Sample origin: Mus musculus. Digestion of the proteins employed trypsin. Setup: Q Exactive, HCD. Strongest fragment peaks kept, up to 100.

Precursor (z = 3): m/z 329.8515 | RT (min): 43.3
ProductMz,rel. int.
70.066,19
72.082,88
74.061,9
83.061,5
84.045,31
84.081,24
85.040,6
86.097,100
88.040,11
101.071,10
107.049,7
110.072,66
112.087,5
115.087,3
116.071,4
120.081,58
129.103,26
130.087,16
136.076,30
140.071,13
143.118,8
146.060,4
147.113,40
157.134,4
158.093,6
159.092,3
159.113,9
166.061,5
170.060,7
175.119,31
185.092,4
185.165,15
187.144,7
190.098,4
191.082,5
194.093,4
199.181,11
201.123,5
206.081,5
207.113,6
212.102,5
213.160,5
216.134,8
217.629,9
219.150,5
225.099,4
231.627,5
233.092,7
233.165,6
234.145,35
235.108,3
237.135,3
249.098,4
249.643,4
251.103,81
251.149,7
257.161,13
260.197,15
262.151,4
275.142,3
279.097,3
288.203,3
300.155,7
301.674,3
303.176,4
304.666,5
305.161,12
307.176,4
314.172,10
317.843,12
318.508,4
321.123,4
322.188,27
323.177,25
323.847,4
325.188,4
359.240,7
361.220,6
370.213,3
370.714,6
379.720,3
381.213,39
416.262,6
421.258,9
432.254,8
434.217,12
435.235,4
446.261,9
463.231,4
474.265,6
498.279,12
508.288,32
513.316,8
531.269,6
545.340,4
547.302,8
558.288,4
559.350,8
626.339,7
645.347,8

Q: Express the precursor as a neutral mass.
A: Neutral mass = 3 × (m/z − 1.00728) = 986.533 Da.

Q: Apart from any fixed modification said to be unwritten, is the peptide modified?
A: No, nothing to report.

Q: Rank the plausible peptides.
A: QTIHSVFR
Estimated confidence: very strong

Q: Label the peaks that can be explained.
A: 175.119 (y1), 322.188 (y2), 421.258 (y3), 508.288 (y4), 645.347 (y5), 323.177 (y5²⁺), 379.720 (y6²⁺), 158.093 (y1-NH3), 305.161 (y2-NH3), 314.172 (y5-H2O²⁺), 370.714 (y6-H2O²⁺), 212.102 (b2-H2O), 325.188 (b3-H2O), 463.231 (b4-NH3), 231.627 (b4-H2O²⁺), 275.142 (b5-H2O²⁺), 101.071 (a1), 323.847 (prec-H2O³⁺), 225.099 (int HS), 251.149 (int IH), 72.082 (immonium V), 74.061 (immonium T), 84.045 (immonium Q-NH3), 86.097 (immonium L/I), 110.072 (immonium H), 112.087 (immonium R-NH3), 120.081 (immonium F)

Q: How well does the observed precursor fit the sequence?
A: Calc. m/z 329.8505, error +2.9 ppm.

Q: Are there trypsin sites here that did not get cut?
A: It has none.

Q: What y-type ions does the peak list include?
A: y1, y2, y3, y4, y5 and y6.

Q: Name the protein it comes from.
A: ATP-binding cassette sub-family D member 3 (Abcd3, P55096), residues 290 to 297.